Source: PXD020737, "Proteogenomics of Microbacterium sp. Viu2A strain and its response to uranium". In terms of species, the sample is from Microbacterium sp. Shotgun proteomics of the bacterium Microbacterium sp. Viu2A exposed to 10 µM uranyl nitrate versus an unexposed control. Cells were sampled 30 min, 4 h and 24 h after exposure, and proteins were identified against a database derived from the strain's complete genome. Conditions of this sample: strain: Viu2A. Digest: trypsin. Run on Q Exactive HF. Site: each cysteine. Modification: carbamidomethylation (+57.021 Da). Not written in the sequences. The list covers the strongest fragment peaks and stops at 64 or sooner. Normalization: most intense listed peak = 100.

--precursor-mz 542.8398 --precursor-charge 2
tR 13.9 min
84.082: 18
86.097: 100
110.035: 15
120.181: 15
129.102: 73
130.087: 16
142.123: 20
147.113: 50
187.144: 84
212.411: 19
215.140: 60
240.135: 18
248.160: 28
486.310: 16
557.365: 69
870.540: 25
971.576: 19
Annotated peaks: 147.113 is y(1); 248.160 is y(2); 557.365 is y(5); 870.540 is y(8); 215.140 is b(2); 129.102 is y(1)-H2O; 130.087 is y(1)-NH3; 187.144 is a(2); 84.082 is imm K-NH3; 86.097 is imm L/I
Best match: ITGQKPIVTK
How sure: high, 99%
Also possible: n/a
Modified residues: none
Formula: C49H89N13O14
Error: -0.1 ppm
Bonds covered: 4 of 9
Neutral mass: 1083.665 Da
Stretches of unproven order: I1-T2, G3-K5, P6-V8